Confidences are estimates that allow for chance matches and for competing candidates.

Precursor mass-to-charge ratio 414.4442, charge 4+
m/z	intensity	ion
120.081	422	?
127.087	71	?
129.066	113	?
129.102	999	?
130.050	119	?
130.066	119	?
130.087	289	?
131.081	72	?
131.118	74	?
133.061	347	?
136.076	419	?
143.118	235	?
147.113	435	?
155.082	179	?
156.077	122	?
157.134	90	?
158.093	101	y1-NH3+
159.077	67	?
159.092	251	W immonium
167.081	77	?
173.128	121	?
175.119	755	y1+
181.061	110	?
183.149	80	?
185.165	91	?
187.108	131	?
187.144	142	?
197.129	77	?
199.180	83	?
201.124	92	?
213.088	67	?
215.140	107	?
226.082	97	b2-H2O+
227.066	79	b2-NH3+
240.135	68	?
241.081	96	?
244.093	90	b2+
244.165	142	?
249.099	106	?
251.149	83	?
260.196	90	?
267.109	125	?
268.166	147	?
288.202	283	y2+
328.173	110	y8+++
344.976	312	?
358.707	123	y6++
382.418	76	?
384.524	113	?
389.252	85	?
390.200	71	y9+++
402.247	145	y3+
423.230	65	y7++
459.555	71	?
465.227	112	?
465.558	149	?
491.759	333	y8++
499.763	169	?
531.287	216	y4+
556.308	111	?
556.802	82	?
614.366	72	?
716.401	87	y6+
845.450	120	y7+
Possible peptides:
1) DQENWHEGKENIR - high, 99%
Theoretical neutral mass: 1653.7495 Da
Mass error: -1.1 ppm
Explained intensity: 28%
Cleavages seen: 9 of 12
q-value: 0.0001
Protein: Cytosol aminopeptidase (Lap3, Q9CPY7)
Neutral mass: 1653.748 Da
Specificity: one end was not made by the enzyme
Residues whose order the peaks leave open: D1-Q2, E3-N4, G8-K9

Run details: Sample source (organism): Mus musculus. Conditions of this sample: material: kidney mitochondrial membranes; genotype: Ndufs4 knockout (-/-); health: Leigh syndrome model; time: age 4-5 weeks. The proteins were cleaved with trypsin. Which instrument and fragmentation? Q Exactive HF and HCD.